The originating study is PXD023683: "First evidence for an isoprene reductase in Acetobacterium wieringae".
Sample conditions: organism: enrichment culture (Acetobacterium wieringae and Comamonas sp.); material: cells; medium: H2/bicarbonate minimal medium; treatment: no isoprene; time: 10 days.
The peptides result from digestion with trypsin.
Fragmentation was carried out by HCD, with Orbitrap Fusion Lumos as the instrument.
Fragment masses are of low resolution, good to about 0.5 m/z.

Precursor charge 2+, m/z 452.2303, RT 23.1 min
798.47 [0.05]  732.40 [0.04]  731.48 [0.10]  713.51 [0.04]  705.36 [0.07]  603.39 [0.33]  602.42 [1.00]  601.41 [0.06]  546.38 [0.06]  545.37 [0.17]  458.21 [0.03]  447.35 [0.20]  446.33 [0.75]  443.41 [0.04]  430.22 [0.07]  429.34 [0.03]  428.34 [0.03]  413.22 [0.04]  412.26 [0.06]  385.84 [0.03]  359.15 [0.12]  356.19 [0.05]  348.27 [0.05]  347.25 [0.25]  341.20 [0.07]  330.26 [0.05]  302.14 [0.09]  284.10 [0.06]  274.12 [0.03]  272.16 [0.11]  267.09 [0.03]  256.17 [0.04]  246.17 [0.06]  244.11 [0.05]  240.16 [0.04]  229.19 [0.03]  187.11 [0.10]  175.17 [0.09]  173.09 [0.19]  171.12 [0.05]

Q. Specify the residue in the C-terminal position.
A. The residue is arginine (R).

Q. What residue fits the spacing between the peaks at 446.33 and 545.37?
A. A residue mass of 99.07, that of valine (V), matches the observed gap of 99.04.

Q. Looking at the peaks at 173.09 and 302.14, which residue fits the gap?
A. Measured gap 129.05 versus residue mass 129.04: a match to glutamate (E).

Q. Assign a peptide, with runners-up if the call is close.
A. DGEGVVTAR 99%

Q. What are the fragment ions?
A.
  173.09 b2
  175.17 y1
  229.19 y2-17
  246.17 y2
  274.12 a3
  284.10 b3-18
  302.14 b3
  330.26 y3-17
  341.20 b4-18
  347.25 y3
  359.15 b4
  428.34 y4-18
  429.34 y4-17
  430.22 a5
  443.41 precursor-18^2
  446.33 y4
  447.35 y4 M+1
  458.21 b5
  545.37 y5
  546.38 y5 M+1
  602.42 y6
  603.39 y6 M+1
  713.51 y7-18
  731.48 y7
  732.40 y7 M+1